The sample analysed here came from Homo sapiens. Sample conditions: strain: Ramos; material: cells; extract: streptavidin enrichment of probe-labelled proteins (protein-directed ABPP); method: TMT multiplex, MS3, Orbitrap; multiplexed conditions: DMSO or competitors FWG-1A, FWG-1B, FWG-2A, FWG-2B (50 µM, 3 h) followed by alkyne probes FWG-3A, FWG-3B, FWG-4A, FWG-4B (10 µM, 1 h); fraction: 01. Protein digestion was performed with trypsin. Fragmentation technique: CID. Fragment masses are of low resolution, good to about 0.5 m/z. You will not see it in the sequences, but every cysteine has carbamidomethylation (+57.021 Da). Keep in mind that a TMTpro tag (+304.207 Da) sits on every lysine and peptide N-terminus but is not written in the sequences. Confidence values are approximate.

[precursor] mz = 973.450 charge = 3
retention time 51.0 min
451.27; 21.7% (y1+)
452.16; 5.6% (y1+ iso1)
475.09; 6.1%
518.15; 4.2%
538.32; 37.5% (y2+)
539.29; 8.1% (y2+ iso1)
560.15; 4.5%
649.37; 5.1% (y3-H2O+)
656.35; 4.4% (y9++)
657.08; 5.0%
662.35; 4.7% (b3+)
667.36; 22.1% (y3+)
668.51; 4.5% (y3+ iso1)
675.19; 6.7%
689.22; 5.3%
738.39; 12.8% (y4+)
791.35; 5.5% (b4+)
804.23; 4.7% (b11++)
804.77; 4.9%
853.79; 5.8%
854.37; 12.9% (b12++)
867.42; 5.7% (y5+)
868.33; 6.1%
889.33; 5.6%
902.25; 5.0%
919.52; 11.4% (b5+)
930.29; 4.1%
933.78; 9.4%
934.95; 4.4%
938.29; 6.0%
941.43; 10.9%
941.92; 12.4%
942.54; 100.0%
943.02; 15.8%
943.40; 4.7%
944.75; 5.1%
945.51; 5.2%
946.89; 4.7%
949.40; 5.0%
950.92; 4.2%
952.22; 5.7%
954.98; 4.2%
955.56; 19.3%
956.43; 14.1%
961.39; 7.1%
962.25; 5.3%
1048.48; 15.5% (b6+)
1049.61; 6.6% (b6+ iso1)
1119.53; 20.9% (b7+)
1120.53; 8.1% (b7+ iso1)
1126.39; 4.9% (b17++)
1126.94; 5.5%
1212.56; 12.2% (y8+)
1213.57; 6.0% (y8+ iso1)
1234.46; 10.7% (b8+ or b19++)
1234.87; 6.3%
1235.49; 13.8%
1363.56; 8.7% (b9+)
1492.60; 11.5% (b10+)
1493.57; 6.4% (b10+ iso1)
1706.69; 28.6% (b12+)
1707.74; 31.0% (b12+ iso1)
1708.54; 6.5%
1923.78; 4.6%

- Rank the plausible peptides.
  VEEEQEADEEDVSEEEAESK 99%

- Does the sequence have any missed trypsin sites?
  Zero.

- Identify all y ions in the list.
  y1, y2, y3, y4, y5, y8 and y9.

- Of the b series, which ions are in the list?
  b3, b4, b5, b6, b7, b9, b10, b11, b12 and b17.